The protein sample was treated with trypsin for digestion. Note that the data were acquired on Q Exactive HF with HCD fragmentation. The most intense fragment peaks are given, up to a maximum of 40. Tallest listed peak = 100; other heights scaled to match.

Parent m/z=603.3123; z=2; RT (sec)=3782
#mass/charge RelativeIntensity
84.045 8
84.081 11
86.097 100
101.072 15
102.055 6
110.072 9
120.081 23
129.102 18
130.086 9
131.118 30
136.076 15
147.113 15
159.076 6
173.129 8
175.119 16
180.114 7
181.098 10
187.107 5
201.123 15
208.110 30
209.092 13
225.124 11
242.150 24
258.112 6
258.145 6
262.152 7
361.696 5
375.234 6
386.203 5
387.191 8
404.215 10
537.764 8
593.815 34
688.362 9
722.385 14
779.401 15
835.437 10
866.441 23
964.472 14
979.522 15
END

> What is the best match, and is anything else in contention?
LQEFGNIQEK
Chance of being right: 0.99

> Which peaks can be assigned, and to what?
imm(E-18) = 84.05 | imm(K-17) = 84.08 | imm(L/I) = 86.10 | imm(Q) = 101.07 | imm(E) = 102.06 | imm(F) = 120.08 | y1-18 = 129.10 | y1-17 = 130.09 | y1 = 147.11 | b2-17 = 225.12 | b2 = 242.15 | y2-18 = 258.15 | y3-18 = 386.20 | y3-17 = 387.19 | y3 = 404.22 | y9-18(2+) = 537.76 | y6 = 688.36 | y7 = 835.44 | y8 = 964.47